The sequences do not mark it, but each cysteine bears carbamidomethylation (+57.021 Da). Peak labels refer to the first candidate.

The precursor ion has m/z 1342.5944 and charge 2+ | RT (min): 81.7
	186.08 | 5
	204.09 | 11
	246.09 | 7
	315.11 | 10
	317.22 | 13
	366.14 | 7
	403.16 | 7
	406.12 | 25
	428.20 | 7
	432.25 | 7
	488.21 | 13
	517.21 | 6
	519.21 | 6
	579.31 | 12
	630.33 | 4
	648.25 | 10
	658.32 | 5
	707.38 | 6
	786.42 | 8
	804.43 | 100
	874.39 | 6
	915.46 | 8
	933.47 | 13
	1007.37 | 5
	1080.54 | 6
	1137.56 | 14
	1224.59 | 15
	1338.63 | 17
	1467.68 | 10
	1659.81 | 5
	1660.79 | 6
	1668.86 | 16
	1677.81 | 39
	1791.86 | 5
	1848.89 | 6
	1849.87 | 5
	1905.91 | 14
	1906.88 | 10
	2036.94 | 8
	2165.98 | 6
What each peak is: {"317.22": "y3 +GLK", "432.25": "y4 +D", "579.31": "y5 +F", "707.38": "y7 +GA", "804.43": "y8 +P", "933.47": "y9 +E", "1080.54": "y10 +F", "1137.56": "y11 +G", "1224.59": "y12 +S", "1338.63": "y13 +N", "1467.68": "y14 +E", "1677.81": "y16 +PL", "1791.86": "y17 +N", "1848.89": "y18 +G", "1905.91": "y19 +G", "2036.94": "y20 +M", "2165.98": "y21 +E", "246.09": "b2 +MN", "406.12": "b3 +C", "519.21": "b4 +I", "648.25": "b5 +E", "1007.37": "b9", "786.42": "y8-H2O", "915.46": "y9-H2O", "1659.81": "y16-H2O", "1660.79": "y16-NH3", "403.16": "internal-CIE", "488.21": "internal-PGAFD", "517.21": "internal-NCIE"}
Top hit: MNCIEMGGNPLENSGFEPGAFDGLK
Probability correct: 0.99
Chemical formula: C114H174N30O39S3 | Intensity explained: 82% | Bond coverage: 19 of 24 | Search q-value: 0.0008 | Protein: Biglycan (BGN, P21810) | Taxon: Homo sapiens | Stretches of unproven order: M1-N2, P10-L11, G19-A20, G23-K25

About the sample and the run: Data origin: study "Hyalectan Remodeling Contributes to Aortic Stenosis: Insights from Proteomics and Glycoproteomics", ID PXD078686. The sample was prepared from Homo sapiens. Sample details: material: aortic valve leaflet; extract: 4 M guanidine hydrochloride extract (core matrisome), deglycosylated. Proteolysis: trypsin. The mass spectrometer used was Q Exactive HF, with HCD as the fragmentation method.